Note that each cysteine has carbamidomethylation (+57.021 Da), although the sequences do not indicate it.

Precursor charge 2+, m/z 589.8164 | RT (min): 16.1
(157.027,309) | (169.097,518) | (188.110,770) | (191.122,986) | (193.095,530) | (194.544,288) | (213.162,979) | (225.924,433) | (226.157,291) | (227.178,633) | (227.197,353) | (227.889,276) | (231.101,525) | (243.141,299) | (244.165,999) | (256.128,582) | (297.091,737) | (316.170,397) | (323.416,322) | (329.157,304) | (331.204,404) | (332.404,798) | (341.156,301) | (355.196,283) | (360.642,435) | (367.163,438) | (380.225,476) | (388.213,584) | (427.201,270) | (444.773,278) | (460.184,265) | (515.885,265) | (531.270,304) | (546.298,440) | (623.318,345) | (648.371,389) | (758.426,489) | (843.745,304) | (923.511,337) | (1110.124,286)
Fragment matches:
226.157 → y2-H2O
244.165 → y2
256.128 → b3
316.170 → y6-NH3++
331.204 → y3
388.213 → y4
546.298 → y10++
648.371 → y6
758.426 → y7-H2O
923.511 → y8
ID: SPAFQLFGSPK
Assignment confidence: high
Mods: none | Elemental formula: C56H83N13O15 | Matched intensity: 27% | Cleavages seen: 6 of 10 | Precursor neutral mass: 1177.618 Da | Residues whose order the peaks leave open: P2-A3, F4-Q5, L6-F7, P10-K11

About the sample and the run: Protein cleavage by trypsin.